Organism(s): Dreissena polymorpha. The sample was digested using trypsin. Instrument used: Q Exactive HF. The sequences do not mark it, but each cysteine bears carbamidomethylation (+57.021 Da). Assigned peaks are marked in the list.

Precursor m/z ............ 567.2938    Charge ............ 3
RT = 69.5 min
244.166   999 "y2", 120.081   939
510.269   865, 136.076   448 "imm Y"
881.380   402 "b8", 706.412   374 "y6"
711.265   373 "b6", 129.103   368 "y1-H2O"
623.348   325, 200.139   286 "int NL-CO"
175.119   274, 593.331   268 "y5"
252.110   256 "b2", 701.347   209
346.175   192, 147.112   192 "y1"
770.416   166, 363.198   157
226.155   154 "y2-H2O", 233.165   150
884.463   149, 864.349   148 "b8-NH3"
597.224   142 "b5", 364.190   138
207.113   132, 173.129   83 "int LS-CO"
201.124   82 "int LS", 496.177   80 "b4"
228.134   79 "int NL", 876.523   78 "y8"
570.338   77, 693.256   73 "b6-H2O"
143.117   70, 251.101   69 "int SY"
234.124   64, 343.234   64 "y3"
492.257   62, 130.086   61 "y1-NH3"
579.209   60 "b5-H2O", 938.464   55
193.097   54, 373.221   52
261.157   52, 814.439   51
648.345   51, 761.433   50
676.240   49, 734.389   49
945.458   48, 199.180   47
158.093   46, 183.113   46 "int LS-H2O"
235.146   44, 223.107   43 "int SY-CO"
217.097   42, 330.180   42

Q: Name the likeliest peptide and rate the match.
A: NHDETNLGILSYVPK
Certainty: 0.99
Other contenders: none
Further peaks fit a co-eluting peptide: FGYKDDIVLFQPTR/3 at m/z 566.97, with 175.119: y1 | 373.221: y3 | 648.345: y5 | 761.433: y6 | 938.464: b8